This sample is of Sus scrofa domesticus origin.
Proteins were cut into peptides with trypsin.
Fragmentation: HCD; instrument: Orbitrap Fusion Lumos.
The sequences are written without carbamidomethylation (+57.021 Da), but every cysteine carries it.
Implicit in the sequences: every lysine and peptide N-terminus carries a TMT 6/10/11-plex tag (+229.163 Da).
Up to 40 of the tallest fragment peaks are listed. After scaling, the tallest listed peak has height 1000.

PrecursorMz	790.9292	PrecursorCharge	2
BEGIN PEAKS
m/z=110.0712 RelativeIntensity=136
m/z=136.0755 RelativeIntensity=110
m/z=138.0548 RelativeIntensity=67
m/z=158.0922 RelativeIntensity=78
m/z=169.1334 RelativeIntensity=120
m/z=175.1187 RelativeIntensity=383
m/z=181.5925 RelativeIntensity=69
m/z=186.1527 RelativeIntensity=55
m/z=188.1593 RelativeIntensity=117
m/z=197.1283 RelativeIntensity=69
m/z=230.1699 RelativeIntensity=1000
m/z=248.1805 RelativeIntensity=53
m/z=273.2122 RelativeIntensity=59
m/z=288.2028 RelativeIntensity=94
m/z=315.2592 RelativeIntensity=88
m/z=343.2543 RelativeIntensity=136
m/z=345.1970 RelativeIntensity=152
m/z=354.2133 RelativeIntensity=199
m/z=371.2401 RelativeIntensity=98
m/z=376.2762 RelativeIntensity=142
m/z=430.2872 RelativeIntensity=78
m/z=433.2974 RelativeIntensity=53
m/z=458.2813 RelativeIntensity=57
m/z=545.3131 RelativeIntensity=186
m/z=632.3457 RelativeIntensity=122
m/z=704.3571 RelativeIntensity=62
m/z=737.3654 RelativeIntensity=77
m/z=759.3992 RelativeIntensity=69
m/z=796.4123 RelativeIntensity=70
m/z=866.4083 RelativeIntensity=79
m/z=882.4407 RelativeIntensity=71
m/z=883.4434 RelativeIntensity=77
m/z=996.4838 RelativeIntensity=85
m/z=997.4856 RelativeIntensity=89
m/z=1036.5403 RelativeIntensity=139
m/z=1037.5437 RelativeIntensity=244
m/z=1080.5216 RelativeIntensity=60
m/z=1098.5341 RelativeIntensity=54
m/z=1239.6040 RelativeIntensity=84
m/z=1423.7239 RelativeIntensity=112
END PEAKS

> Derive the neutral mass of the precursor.
1579.844 Da; that is (m/z − 1.00728) times 2.

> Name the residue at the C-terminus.
Arginine, i.e. R.

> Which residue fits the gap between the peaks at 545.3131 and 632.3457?
Observed difference: 87.0326. Matching residue: serine (S). Residue mass: 87.0320.

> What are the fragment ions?
intact tag 230.1699
y(1)+ 175.1187
y(3)-NH3+ 354.2133
b(3)+ 545.3131
y(9)+ 1036.5403
b(1)+ 343.2543
b(4)+ 632.3457
immonium Y 136.0755
y(3)+ 371.2401
b(7)+ 13C 997.4856
a(1)+ 315.2592
b(7)+ 996.4838
y(1)-NH3+ 158.0922
b(2)+ 430.2872
b(6)+ 13C 883.4434
b(6)+ 882.4407

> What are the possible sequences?
LSDSYSNTLPVR (very high)

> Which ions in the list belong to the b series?
b1, b2, b3, b4, b6 and b7.

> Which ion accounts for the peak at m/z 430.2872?
At m/z 430.2872 the ion is b(2)+, which denotes the first 2 residues (LS), charge 1+.

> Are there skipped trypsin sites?
No, none.

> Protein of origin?
BAR/IMD domain-containing adapter protein 2 (BAIAP2, A0A8D1ZMC7), residues 334 to 345; number of other genes with the same peptide: 4.